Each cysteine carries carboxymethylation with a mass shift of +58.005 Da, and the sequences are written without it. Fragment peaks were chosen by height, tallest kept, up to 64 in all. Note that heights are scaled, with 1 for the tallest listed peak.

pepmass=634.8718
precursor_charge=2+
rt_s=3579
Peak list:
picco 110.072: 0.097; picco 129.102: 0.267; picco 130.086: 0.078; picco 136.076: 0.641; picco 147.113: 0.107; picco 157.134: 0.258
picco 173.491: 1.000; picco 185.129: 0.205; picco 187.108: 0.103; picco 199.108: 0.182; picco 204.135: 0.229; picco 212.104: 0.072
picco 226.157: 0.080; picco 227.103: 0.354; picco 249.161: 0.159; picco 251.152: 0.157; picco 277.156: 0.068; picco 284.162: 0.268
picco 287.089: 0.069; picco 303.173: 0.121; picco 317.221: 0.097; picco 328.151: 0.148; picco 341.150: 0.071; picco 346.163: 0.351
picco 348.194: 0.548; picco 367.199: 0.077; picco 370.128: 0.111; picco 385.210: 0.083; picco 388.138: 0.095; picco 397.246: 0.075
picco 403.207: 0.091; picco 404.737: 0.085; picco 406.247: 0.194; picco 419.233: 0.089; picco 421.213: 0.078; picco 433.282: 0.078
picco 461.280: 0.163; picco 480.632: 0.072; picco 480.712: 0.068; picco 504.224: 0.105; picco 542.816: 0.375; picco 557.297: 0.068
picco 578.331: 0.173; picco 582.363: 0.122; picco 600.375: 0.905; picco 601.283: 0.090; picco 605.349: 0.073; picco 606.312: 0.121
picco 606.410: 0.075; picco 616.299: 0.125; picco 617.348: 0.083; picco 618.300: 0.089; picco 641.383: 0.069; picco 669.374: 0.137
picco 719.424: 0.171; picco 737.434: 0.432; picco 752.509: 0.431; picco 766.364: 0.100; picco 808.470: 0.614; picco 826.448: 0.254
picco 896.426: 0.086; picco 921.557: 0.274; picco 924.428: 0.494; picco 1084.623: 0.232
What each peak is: 147.113 (y1) | 419.233 (y4) | 348.194 (y6^2) | 808.470 (y7) | 404.737 (y7^2) | 578.331 (y10^2) | 461.280 (b4) | 737.434 (b6) | 129.102 (y1-H2O) | 130.086 (y1-NH3) | 719.424 (b6-H2O) | 421.213 (int YLGS) | 110.072 (immonium H) | 136.076 (immonium Y)
Proposed peptides:
1. ILPHLYLGSQK (prob. 90%)
Chemical formula: C60H97N15O15
Calculated monoisotopic mass: 1267.7289 Da
Mass error: +0.1 ppm
Matched intensity: 28%
Bond coverage: 6 of 10
Measured neutral mass: 1267.729 Da

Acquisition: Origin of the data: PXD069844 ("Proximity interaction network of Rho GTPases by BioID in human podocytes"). The origin of the sample is Homo sapiens. Sample details: material: immortalized podocytes, streptavidin pulldown; treatment: BioID bait Cdc42; genotype: wild type. The digest was prepared with trypsin. The data come from Orbitrap Fusion.